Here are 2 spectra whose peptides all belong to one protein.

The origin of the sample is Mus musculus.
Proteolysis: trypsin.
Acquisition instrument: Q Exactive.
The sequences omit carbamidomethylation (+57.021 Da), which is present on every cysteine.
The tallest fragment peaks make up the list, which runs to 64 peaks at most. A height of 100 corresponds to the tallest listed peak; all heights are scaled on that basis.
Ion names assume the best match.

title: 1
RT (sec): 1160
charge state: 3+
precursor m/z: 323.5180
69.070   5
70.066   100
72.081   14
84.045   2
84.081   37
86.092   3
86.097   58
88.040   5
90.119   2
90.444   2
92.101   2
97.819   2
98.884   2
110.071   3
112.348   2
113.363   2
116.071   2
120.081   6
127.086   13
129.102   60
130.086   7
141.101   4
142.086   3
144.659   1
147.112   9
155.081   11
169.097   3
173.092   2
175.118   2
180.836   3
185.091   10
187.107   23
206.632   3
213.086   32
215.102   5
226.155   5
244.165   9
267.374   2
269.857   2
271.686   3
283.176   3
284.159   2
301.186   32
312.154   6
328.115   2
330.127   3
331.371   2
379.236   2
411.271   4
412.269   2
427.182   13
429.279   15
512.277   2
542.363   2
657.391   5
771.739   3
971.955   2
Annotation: 147.112 -> y1 +K, 244.165 -> y2 +P, 301.186 -> y3 +G, 429.279 -> y4 +K, 542.363 -> y5 +I, 271.686 -> y5²⁺, 657.391 -> y6 +D, 213.086 -> b2 +PD, 312.154 -> b3 +V, 427.182 -> b4 +D, 129.102 -> y1-H2O, 130.086 -> y1-NH3, 226.155 -> y2-H2O, 283.176 -> y3-H2O, 411.271 -> y4-H2O, 206.632 -> y4-NH3²⁺, 185.091 -> a2, 284.159 -> a3, 127.086 -> internal-GP-CO, 155.081 -> internal-GP, 187.107 -> internal-DV-CO, 215.102 -> internal-DV, 330.127 -> internal-DVD, 70.066 -> imm(P), 72.081 -> imm(V), 84.081 -> imm(K-NH3), 86.097 -> imm(L/I), 88.040 -> imm(D)
Interpretation: PDVDIKGPK
P(correct): 0.99

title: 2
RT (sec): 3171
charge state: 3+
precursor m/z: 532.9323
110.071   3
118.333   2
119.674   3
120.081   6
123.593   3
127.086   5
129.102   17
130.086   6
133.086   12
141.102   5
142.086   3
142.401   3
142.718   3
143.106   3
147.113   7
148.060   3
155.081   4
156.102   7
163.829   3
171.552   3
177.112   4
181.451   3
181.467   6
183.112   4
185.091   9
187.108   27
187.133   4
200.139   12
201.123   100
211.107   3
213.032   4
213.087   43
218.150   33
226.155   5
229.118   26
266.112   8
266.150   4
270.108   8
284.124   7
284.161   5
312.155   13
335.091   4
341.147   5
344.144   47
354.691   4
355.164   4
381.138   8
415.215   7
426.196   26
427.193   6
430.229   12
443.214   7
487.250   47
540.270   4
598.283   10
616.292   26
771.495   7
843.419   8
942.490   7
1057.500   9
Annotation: 147.113 -> y1 +K, 218.150 -> y2 +A, 430.229 -> y4 +PD, 487.250 -> y5 +G, 616.292 -> y6 +E, 843.419 -> y8 +NI, 942.490 -> y9 +V, 229.118 -> b2 +DI, 344.144 -> b3 +D, 443.214 -> b4 +V, 540.270 -> b5 +P, 129.102 -> y1-H2O, 130.086 -> y1-NH3, 200.139 -> y2-H2O, 598.283 -> y6-H2O, 211.107 -> b2-H2O, 201.123 -> a2, 415.215 -> a4, 127.086 -> internal-GP-CO, 155.081 -> internal-GP, 185.091 -> internal-PD-CO, 213.087 -> internal-PD, 266.112 -> internal-EGP-H2O, 270.108 -> internal-GPD, 284.124 -> internal-EGP, 312.155 -> internal-DVP, 341.147 -> internal-GPDA, 426.196 -> internal-PDVN
Interpretation: DIDVPDVNIEGPDAK
P(correct): 0.99

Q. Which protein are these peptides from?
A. AHNAK nucleoprotein (Ahnak, E9Q616).